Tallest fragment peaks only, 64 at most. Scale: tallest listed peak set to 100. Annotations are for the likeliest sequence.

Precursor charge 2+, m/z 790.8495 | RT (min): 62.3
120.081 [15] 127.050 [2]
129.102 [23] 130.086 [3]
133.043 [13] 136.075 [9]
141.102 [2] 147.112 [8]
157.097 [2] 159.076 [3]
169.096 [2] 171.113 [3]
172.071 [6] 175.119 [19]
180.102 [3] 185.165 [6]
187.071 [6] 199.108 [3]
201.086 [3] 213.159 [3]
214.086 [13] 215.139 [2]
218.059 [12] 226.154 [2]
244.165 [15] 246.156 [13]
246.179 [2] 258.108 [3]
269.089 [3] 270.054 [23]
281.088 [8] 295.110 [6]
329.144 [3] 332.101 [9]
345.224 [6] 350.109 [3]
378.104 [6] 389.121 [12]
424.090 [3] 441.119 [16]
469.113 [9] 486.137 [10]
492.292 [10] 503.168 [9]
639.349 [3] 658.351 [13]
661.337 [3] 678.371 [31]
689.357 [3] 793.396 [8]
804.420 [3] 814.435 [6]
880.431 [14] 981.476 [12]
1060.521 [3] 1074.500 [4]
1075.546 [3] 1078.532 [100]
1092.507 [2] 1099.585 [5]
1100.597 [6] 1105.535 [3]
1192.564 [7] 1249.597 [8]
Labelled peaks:
- y1, 175.119
- y2, 246.156
- y3, 345.224
- y4, 492.292
- y5, 678.371
- y6, 793.396
- y7, 880.431
- y8, 981.476
- y9, 1078.532
- y10, 1192.564
- y11, 1249.597
- b2, 218.059
- b3, 332.101
- b4, 389.121
- b5, 503.168
- y5-NH3, 661.337
- y9-H2O, 1060.521
- b5-NH3, 486.137
- a1, 133.043
- int. VA, 171.113
- int. GN, 172.071
- int. PT, 199.108
- Imm-F, 120.081
Ranking:
#1 C[Carbamidomethyl]GNGNPTSDWFVAR - 0.99
Modifications: carbamidomethylation on C1 | Monoisotopic mass: 1579.6838 Da | Share of listed intensity explained: 57% | Cleavages seen: 12 of 13 | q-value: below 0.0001 | Taxon: Phaeocystis antarctica | Neutral mass: 1579.684 Da

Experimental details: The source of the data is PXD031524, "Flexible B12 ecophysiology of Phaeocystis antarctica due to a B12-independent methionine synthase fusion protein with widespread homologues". The sample under study is from Phaeocystis antarctica. The study examines how the Antarctic haptophyte Phaeocystis antarctica responds to a matrix of iron and vitamin B12 conditions, testing whether it requires B12. Cultures were analysed by label-free shotgun proteomics with proteogenomics, which detected a B12-independent methionine synthase fusion protein (MetE-fusion). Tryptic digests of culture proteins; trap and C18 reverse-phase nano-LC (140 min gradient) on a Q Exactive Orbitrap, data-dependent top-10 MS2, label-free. Proteins were proteolysed with trypsin. Tandem mass spectra were obtained on Q Exactive.